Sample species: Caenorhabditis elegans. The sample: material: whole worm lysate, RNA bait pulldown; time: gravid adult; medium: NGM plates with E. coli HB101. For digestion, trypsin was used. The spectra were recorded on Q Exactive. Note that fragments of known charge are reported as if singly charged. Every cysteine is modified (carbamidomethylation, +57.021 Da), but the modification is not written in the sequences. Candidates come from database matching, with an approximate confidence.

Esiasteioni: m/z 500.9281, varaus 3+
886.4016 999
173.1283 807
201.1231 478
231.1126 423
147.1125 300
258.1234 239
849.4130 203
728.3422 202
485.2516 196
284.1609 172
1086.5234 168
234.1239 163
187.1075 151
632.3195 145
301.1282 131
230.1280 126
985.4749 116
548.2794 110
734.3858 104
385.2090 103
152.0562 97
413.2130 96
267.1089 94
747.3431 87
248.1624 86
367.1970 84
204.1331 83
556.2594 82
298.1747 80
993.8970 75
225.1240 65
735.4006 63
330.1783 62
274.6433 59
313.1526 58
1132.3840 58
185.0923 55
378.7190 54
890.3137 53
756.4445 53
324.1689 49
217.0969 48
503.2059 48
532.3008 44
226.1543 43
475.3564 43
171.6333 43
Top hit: ISLTTVSAWEHEK [99%]
Modified residues: none | Monoisotopic mass: 1499.7620 Da | Protein match: Nicalin (nra-2, A5JYX8) | Protein's organism: Caenorhabditis elegans | Observed mass: 1499.762 Da | Residues whose order the peaks leave open: I1-S2, L3-T4, S7-A8, W9-E10, H11-E12
Peaks accounted for: 147.1125 -> y1, 173.1283 -> a2, 187.1075 -> internal VS, 201.1231 -> b2, 230.1280 -> internal AW-CO, 258.1234 -> internal AW, 267.1089 -> internal EH, 413.2130 -> y3, 728.3422 -> y5, 886.4016 -> y7, 985.4749 -> y8, 1086.5234 -> y9